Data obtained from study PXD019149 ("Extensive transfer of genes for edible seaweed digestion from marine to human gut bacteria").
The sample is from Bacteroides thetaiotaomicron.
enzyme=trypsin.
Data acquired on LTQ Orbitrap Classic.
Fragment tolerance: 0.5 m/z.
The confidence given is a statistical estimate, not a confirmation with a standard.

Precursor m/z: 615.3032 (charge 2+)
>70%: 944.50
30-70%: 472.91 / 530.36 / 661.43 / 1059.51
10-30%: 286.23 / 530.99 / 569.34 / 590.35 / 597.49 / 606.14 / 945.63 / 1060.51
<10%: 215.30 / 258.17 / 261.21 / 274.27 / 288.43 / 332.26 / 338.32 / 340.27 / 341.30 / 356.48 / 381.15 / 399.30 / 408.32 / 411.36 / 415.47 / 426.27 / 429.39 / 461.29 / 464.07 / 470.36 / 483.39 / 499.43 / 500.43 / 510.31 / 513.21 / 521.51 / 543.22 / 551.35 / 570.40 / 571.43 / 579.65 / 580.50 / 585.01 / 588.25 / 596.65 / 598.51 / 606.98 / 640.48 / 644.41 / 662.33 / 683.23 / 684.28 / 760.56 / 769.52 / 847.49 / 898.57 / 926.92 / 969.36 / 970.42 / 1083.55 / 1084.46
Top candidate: AVDPSVAEEANK
Reliability: 99%
Formula: C51H84N14O21
Calculated mass: 1228.5935 Da
Mass error: -1.4 ppm
Explained intensity: 77%
Bonds covered: 10 of 11
Residues whose order the peaks leave open: A1-V2
Ion assignments: a3 at 258.17, y2 at 261.21, b3 at 286.23, y3 at 332.26, y4 at 461.29, b5 at 470.36, y9++ at 472.91, y10++ at 530.36, b6-H2O at 551.35, b6 at 569.34, b6 iso1 at 570.40, y5 at 590.35, precursor-H2O++ at 606.14, b7 at 640.48, y6-NH3 at 644.41, y6 at 661.43, y6 iso1 at 662.33, y7 at 760.56, b8 at 769.52, y8 at 847.49, b9 at 898.57, y9 at 944.50, y9 iso1 at 945.63, y10 at 1059.51, y10 iso1 at 1060.51, b11 at 1083.55